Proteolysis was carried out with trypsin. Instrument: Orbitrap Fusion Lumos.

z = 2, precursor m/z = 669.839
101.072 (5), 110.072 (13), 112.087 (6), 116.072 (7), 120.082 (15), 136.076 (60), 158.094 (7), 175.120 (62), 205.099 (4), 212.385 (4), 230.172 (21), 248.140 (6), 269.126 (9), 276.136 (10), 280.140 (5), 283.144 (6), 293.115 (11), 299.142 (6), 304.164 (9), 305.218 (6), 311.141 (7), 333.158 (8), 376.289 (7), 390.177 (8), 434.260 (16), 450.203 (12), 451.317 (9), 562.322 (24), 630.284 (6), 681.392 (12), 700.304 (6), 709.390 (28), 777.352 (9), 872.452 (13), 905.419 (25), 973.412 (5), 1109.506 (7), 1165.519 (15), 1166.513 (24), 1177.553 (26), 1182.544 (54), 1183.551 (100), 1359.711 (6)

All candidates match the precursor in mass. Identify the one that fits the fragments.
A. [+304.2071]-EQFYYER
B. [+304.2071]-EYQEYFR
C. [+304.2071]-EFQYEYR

A fits best. Matched b and y ions: 9 for A, 3 for B and 6 for C.

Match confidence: 0.99
Annotated peaks:
  101.07 immonium Q
  112.09 immonium R-NH3
  120.08 immonium F
  136.08 immonium Y
  158.09 y1-NH3
  175.12 y1
  248.14 QF-CO internal
  276.14 QF internal
  283.14 FY-CO internal
  293.12 YE internal
  304.16 y2
  305.22 cleaved tag
  311.14 FY internal
  434.26 b1
  450.20 y3-NH3
  562.32 b2
  630.28 y4
  681.39 a3
  709.39 b3
  777.35 y5
  872.45 b4
  905.42 y6